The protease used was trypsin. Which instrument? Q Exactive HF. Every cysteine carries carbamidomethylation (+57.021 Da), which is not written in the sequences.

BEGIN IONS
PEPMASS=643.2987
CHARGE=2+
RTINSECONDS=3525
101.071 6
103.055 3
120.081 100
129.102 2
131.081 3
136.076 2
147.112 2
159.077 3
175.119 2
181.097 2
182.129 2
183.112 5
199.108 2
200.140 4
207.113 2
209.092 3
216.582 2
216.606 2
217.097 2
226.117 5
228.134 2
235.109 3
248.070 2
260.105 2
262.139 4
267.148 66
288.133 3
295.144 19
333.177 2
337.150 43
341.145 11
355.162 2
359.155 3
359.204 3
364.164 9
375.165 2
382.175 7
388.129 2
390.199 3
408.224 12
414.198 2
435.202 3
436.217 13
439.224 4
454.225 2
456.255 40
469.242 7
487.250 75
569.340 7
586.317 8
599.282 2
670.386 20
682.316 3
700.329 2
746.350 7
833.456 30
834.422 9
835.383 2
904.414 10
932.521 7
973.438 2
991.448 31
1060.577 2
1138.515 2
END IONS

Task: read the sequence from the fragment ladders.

The precursor appears at m/z 643.2987 with charge 2+; its neutral mass is 1284.583 Da.

Take water plus a proton (19.018) as the start and read the y series from the C-terminus:
y1 147.112: +128.094 = K
y2 262.139: +115.027 = D
y3 333.177: +71.038 = A
y4 390.199: +57.022 = G
y5 487.250: +97.051 = P
y6 586.317: +99.067 = V
y7 746.350: +160.033 = C(+57.02)
y9 904.414: +158.064 = a gap that fits A + S, or G + T (order open)
y10 991.448: +87.034 = S
y11 1138.515: +147.067 = F
Intact peptide (MH+) less the final y ion: 147.08 = F

Reading the b ions from the N-terminus, with a proton (1.007) as the start:
b2 295.144: +294.137 = maybe F + F
b3 382.175: +87.031 = S

So far the sequence reads FFS<158.064>CVPGADK, with masses in place of the unread parts.

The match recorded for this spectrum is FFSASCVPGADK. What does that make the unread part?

The gap of 158.064 is AS, calculated 158.069.
Total: 1284.581 Da calculated, 1284.583 Da from the precursor.

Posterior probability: 0.99
Marked peaks: 147.112 -> y_1 +K, 262.139 -> y_2 +D, 333.177 -> y_3 +A, 390.199 -> y_4 +G, 487.250 -> y_5 +P, 586.317 -> y_6 +V, 746.350 -> y_7 +C, 904.414 -> y_9 +AS, 991.448 -> y_10 +S, 1138.515 -> y_11 +F, 295.144 -> b_2 +FF, 382.175 -> b_3 +S, 129.102 -> y_1-H2O, 469.242 -> y_5-H2O, 973.438 -> y_10-H2O, 364.164 -> b_3-H2O, 435.202 -> b_4-H2O, 267.148 -> a_2, 131.081 -> internal SA-CO, 159.077 -> internal SA, 207.113 -> internal FS-CO, 217.097 -> internal FS-H2O, 226.117 -> internal PGA, 235.109 -> internal FS, 248.070 -> internal SC, 260.105 -> internal CV, 341.145 -> internal PGAD, 120.081 -> F immonium
Looks chimeric with: EPQVYTLPPSR/2 at m/z 643.84, with 175.119 -> y_1, 355.162 -> b_3, 359.204 -> y_3, 454.225 -> b_4, 456.255 -> y_4, 569.340 -> y_5, 670.386 -> y_6, 932.521 -> y_8, 1060.577 -> y_9